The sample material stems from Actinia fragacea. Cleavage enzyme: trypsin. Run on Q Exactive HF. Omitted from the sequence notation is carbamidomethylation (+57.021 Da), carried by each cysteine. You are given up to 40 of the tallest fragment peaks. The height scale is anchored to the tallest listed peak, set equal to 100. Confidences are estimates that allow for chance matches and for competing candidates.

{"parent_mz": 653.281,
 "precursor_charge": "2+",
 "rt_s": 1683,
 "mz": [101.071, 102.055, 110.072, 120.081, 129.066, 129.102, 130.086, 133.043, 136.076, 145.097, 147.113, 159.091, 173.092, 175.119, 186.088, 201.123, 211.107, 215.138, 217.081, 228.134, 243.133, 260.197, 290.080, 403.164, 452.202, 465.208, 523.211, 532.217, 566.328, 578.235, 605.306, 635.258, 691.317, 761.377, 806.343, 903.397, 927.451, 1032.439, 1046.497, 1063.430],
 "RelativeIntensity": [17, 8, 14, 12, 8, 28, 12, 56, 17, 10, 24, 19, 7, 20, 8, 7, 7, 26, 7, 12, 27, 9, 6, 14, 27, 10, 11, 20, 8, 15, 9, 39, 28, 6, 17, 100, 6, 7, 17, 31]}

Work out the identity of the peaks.
175.12 is y1, 578.24 is y4, 691.32 is y5, 806.34 is y6, 903.40 is y7, 452.20 is y7^2, 1063.43 is y8, 532.22 is y8^2, 243.13 is b2, 403.16 is b3, 523.21 is y8-18^2, 215.14 is a2, 228.13 is internal LN, 290.08 is internal EC, 102.06 is E immonium, 133.04 is C(cam) immonium

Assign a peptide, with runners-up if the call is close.
* LECPDLNCER - near certain, 99%

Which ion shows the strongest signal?
Ion: y7. m/z: 903.397. Corresponds to the last 7 residues (PDLNCER), charge 1+.